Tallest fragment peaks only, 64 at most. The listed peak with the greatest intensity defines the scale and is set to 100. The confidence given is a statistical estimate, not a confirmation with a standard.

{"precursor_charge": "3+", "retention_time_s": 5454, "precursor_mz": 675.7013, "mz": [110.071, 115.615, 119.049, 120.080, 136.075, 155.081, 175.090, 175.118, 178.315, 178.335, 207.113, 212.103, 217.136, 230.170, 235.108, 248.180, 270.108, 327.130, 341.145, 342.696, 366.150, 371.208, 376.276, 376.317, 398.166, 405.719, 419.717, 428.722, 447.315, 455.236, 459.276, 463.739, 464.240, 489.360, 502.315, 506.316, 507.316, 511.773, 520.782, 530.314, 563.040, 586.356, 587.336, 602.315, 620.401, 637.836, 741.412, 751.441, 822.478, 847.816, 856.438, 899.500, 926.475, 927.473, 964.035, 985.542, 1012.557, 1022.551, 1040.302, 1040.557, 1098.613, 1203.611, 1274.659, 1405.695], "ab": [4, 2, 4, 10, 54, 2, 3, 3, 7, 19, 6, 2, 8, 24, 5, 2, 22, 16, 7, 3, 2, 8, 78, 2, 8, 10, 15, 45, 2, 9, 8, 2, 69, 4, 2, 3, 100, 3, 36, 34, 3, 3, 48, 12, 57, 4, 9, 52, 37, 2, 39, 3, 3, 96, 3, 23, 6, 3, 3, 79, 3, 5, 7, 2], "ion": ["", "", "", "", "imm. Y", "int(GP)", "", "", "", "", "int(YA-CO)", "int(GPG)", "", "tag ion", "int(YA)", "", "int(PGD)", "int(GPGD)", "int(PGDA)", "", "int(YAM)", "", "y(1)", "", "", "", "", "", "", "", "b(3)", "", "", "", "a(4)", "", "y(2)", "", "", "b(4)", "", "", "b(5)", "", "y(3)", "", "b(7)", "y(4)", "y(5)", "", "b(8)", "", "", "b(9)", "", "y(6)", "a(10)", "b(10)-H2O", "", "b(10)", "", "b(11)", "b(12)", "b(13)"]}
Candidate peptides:
1) [TMT6plex]-AGTAGPGDALYAMLMK[TMT6plex], 99%
Modifications: a TMT 6/10/11-plex tag on the N-terminus and a TMT 6/10/11-plex tag on K16 | Elemental formula: C84[13C]8H151N19[15N]2O25S2 | Error: -1.0 ppm | Explained intensity: 72% | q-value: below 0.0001 | From protein: Tumor necrosis factor receptor superfamily member 10A (TNFRSF10A, O00220) | Protein positions: 399-414

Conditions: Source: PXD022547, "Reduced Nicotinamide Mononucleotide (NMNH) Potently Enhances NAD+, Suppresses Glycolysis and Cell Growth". The origin of the sample is Homo sapiens. Sample details: material: cultured cells. The proteins had been digested by trypsin. Precursors were fragmented using HCD; instrument: Orbitrap Fusion Lumos.